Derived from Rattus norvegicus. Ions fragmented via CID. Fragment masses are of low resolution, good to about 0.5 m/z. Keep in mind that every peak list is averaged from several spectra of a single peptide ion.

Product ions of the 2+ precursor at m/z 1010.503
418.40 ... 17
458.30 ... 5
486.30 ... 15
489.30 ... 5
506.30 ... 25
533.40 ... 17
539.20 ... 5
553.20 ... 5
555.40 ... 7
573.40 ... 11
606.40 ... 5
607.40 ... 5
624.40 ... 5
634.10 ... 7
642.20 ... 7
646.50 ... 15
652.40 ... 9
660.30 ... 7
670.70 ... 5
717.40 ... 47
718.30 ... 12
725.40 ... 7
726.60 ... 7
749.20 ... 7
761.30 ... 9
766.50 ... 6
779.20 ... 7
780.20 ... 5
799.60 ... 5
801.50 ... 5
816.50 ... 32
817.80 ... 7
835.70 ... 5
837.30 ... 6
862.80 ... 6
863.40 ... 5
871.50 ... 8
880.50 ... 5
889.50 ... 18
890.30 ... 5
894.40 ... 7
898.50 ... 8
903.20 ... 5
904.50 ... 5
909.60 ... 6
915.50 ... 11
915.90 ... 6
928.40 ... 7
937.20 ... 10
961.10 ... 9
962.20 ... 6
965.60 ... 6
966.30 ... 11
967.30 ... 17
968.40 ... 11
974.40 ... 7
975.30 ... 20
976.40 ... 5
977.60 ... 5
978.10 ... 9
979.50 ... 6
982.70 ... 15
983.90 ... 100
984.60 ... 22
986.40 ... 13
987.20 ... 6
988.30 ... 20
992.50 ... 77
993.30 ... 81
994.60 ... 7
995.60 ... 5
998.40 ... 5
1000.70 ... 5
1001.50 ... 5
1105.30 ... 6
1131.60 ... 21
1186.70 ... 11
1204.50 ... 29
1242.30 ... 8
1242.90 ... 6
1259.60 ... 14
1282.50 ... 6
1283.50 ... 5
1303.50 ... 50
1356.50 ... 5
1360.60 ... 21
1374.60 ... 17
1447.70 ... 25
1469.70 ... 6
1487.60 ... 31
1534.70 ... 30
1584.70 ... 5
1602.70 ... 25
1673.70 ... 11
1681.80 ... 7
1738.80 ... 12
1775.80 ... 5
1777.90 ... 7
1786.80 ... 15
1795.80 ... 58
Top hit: SHGGFSSTQDTVVALDALSK [secure]
Explained intensity: 50%; Bond coverage: 17 of 19; Residues whose order the peaks leave open: D10-T11, S19-K20
Interpreted peaks:
mz,ion
418.40,y(4)
533.40,y(5)
646.50,y(6)
717.40,y(7)
816.50,y(8)
915.50,y(9)
1131.60,y(11)
1259.60,y(12)
1360.60,y(13)
1447.70,y(14)
1534.70,y(15)
1681.80,y(16)
1738.80,y(17)
1795.80,y(18)
967.30,y(19)^2
486.30,b(5)
573.40,b(6)
660.30,b(7)
761.30,b(8)
889.50,b(9)
1105.30,b(11)
1204.50,b(12)
1303.50,b(13)
652.40,b(13)^2
1374.60,b(14)
1487.60,b(15)
1602.70,b(16)
1673.70,b(17)
1786.80,b(18)
1777.90,y(18)-H2O
555.40,b(6)-H2O
642.20,b(7)-H2O
871.50,b(9)-H2O
986.40,b(10)-H2O
1356.50,b(14)-H2O
1469.70,b(15)-H2O
1584.70,b(16)-H2O
458.30,a(5)
898.50,y(9)-NH3 or y(18)^2
1001.50,p-H2O^2
718.30,y(7) iso1